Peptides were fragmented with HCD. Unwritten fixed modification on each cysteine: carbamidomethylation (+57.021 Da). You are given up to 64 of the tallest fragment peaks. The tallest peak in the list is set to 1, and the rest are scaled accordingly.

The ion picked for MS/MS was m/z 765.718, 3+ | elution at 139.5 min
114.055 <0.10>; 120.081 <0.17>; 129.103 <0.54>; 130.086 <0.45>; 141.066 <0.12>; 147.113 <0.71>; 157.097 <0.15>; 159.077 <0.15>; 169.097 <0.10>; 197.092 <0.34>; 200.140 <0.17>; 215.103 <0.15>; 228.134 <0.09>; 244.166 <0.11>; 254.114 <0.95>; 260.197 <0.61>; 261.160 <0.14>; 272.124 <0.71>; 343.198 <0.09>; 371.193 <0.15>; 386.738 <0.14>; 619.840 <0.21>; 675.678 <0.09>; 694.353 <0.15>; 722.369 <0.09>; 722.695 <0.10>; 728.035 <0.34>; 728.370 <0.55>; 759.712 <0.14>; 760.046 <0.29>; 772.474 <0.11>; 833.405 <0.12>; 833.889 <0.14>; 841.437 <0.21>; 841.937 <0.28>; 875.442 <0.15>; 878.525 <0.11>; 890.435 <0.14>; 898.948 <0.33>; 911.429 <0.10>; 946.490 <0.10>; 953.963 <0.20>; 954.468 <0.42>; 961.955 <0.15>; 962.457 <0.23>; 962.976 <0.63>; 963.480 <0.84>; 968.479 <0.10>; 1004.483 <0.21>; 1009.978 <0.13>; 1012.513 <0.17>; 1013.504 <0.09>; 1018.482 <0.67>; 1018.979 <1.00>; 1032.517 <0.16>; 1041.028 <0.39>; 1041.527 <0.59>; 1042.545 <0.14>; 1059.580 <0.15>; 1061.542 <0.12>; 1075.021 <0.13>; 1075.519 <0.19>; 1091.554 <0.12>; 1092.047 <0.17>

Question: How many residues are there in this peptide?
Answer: 19 residues long.

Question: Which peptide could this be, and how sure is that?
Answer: [+42.0106]-ATGVQDFNRTEFDRLNEIK
Reliability: firm

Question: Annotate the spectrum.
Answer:
ion	m/z
b1	114.055
imm F	120.081
y1-H2O	129.103
y1-NH3	130.086
internal TG-H2O	141.066
y1	147.113
internal GV	157.097
internal TG	159.077
b2-H2O	197.092
internal VQ-CO	200.140
b2	215.103
internal VQ	228.134
b3-H2O	254.114
y2	260.197
b3	272.124
a4	343.198
b4	371.193
y6++	386.738
y17+++	694.353
y18+++	728.035
y18+++ iso1	728.370
precursor-H2O+++	759.712
precursor-NH3+++	760.046
y6	772.474
y13++	841.437
y13++ iso1	841.937
y14-NH3++	890.435
y14++	898.948
b16++	953.963
y15-NH3++	954.468
y15++	962.976
y15++ iso1	963.480
y16++	1012.513
b17++	1018.482
b17++ iso1	1018.979
y17-NH3++	1032.517
y17++	1041.028
y17++ iso1	1041.527
b18++	1075.021
b18++ iso1	1075.519
y18++	1091.554
y18++ iso1	1092.047